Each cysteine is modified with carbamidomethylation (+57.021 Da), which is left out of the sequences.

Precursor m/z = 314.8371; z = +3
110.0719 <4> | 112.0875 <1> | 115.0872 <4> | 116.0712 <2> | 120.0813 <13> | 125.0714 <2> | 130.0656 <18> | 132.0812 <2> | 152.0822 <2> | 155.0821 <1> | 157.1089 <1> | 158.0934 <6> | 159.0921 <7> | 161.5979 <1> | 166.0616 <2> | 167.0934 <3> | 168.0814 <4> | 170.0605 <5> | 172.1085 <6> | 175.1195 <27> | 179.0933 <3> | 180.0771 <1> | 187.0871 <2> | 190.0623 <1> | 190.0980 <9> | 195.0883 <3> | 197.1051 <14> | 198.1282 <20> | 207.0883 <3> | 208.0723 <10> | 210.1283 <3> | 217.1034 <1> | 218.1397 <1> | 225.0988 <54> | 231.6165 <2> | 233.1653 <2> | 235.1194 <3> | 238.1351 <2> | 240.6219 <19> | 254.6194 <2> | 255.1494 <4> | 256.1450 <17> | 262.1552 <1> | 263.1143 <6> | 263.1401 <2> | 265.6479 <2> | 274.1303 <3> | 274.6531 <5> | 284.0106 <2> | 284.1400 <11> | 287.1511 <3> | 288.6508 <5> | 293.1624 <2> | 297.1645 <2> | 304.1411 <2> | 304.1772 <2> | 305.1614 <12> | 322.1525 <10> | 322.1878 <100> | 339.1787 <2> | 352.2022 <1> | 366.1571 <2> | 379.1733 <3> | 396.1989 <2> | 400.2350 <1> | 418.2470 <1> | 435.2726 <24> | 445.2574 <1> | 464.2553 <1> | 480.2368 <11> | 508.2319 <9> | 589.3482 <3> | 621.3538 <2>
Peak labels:
- 175.1195: y1 +R
- 322.1878: y2 +F
- 161.5979: y2^2
- 435.2726: y3 +L
- 218.1397: y3^2
- 621.3538: y4 +W
- 225.0988: b2 +SH
- 322.1525: b3 +P
- 508.2319: b4 +W
- 254.6194: b4^2
- 157.1089: y1-H2O
- 158.0934: y1-NH3
- 304.1772: y2-H2O
- 305.1614: y2-NH3
- 418.2470: y3-NH3
- 207.0883: b2-H2O
- 304.1411: b3-H2O
- 197.1051: a2
- 480.2368: a4
- 235.1194: HP internal
- 256.1450: PW-CO internal
- 284.1400: PW internal
- 110.0719: imm(H)
- 112.0875: imm(R-NH3)
- 120.0813: imm(F)
- 159.0921: imm(W)
What it could be:
- SHPWLFR (0.95)
Mods: none; Calculated mass: 941.4872 Da; Error: +2.4 ppm; Share of listed intensity explained: 65%; Bonds covered: 5 of 6; Protein match: von Hippel-Lindau-like protein (VHLL, Q6RSH7); Protein positions: 96-102; Observed mass: 941.489 Da

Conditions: The sample was sourced from Homo sapiens. The digestion used trypsin. These are HCD spectra.